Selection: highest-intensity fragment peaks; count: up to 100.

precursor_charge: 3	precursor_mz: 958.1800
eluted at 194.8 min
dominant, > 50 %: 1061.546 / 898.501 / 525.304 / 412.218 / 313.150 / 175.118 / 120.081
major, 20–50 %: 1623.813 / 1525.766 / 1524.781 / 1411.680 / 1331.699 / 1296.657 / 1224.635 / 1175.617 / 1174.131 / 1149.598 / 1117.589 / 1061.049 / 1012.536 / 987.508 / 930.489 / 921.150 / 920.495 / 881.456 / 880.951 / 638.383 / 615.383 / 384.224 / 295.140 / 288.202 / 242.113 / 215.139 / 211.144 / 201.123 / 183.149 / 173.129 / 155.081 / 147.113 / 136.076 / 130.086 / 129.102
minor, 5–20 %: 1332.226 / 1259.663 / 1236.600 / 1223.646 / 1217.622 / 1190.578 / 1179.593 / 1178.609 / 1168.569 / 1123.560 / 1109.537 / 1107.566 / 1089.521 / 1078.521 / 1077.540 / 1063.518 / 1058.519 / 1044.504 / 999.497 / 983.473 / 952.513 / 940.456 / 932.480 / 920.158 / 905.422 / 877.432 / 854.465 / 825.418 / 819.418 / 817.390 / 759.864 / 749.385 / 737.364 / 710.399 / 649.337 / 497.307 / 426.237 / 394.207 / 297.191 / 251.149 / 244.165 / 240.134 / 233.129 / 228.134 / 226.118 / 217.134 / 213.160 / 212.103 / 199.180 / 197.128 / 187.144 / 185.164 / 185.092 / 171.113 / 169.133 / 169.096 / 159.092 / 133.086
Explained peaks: 175.118 [y(1) +R]; 288.202 [y(2) +I]; 615.383 [y(5) +VVE]; 898.501 [y(8) +PAD]; 1012.536 [y(9) +N]; 1149.598 [y(10) +H]; 1296.657 [y(11) +F]; 1411.680 [y(12) +D]; 1524.781 [y(13) +I]; 880.951 [y(15)^2+ +HV]; 930.489 [y(16)^2+ +V]; 987.508 [y(17)^2+ +N]; 1061.049 [y(18)^2+ +F]; 1117.589 [y(19)^2+ +I]; 1174.131 [y(20)^2+ +L]; 1223.646 [y(21)^2+ +V]; 920.158 [y(25)^3+]; 211.144 [b(2) +IP]; 426.237 [b(5) +GSA]; 525.304 [b(6) +V]; 638.383 [b(7) +L]; 1178.609 [b(22)^2+]; 881.456 [y(8)-NH3]; 183.149 [a(2)]; 497.307 [a(6)]; 242.113 [int PGS]; 313.150 [int PGSA]; 412.218 [int PGSAV]; 120.081 [imm F]; 920.495 [y(25)^3+ iso1]; 1061.546 [y(18)^2+ iso1]
Proposed sequence: IPGSAVLIFNVHVIDFHNPADVVEIR picked at isotope +1
ID confidence: 0.90
Alternative assignments: -
PTMs: none; Molecular formula: C133H207N35O36; Monoisotopic mass: 2870.5443 Da; Matched intensity: 52%; Backbone bonds with an ion: 19 of 25; Protein match: Peptidyl-prolyl cis-trans isomerase FKBP10 (FKBP10, Q96AY3); Residues: 358-383; Taxon: Homo sapiens; Stretches of unproven order: G3-A5, H12-V13, P19-D21, V23-E24

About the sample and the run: Organism: Homo sapiens. Sample details: run type: fraction series; strain: HEK293; material: cells; dose: 250 µg peptide; fraction: 06. The digesting enzyme was trypsin. Method used for fragmentation: HCD.